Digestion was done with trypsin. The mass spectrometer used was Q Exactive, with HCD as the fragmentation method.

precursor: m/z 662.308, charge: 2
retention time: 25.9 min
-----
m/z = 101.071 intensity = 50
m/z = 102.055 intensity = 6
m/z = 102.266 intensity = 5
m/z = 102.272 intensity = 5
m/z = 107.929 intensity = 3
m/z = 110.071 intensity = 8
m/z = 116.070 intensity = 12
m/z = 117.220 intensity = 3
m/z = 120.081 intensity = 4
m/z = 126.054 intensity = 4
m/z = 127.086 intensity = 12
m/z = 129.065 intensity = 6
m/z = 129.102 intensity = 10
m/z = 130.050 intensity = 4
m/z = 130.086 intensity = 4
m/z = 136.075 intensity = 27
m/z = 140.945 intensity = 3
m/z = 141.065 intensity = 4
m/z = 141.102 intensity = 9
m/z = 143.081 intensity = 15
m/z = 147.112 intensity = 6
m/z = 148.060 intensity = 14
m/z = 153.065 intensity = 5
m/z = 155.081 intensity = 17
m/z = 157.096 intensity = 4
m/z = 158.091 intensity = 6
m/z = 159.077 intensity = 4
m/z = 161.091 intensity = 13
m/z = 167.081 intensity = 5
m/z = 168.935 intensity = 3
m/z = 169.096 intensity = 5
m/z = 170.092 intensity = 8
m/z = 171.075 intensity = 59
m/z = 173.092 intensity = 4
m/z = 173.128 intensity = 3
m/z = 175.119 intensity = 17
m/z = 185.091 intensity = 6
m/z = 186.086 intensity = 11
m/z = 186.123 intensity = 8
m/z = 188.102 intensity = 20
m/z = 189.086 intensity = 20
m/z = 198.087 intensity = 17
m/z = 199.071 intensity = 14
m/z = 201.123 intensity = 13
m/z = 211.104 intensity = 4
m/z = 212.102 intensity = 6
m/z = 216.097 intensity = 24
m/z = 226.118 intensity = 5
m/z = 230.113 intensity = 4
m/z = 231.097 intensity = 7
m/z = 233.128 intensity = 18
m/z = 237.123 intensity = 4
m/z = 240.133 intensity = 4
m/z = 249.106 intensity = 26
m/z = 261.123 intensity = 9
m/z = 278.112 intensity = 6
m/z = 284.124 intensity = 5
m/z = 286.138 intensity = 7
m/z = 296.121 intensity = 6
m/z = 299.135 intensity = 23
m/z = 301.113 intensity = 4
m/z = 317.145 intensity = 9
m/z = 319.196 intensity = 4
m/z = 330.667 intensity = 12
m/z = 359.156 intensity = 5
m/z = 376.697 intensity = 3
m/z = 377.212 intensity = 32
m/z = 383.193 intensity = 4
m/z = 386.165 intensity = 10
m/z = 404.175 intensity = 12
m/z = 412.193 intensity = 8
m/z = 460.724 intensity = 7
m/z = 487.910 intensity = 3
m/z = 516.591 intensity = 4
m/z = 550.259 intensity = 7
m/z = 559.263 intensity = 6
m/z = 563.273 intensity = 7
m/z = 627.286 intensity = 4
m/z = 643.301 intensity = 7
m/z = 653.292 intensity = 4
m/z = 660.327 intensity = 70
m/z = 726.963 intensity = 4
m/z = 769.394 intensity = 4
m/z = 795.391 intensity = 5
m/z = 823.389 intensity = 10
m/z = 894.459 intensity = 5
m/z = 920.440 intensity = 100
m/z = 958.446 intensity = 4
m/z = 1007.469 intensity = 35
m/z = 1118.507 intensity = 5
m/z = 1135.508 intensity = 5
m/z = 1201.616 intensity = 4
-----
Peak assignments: 175.12 (y1 +R), 377.21 (y3 +TT), 563.27 (y5 +AD), 660.33 (y6 +P), 330.67 (y6^2), 823.39 (y7 +Y), 920.44 (y8 +P), 460.72 (y8^2), 1007.47 (y9 +S), 189.09 (b2 +ST), 317.15 (b3 +Q), 404.18 (b4 +S), 158.09 (y1-NH3), 643.30 (y6-NH3), 1118.51 (y10-NH3), 559.26 (y10-H2O^2), 171.08 (b2-H2O), 299.14 (b3-H2O), 386.17 (b4-H2O), 161.09 (a2), 141.10 (int(PA-CO)), 157.10 (int(SP-CO)), 167.08 (int(SP-H2O)), 169.10 (int(PA)), 185.09 (int(SP)), 188.10 (int(QS-CO)), 198.09 (int(QS-H2O)), 212.10 (int(TQ-H2O)), 216.10 (int(QS)), 230.11 (int(TQ)), 233.13 (int(PY-CO)), 261.12 (int(PY)), 284.12 (int(PAD)), 101.07 (immonium Q), 136.08 (immonium Y)
Best hit: STQSPYPADTTR
Estimated probability: 0.99
Theoretical neutral mass: 1322.6103 Da; Explained intensity: 65%; Cleavages seen: 8 of 11; Observed mass: 1322.601 Da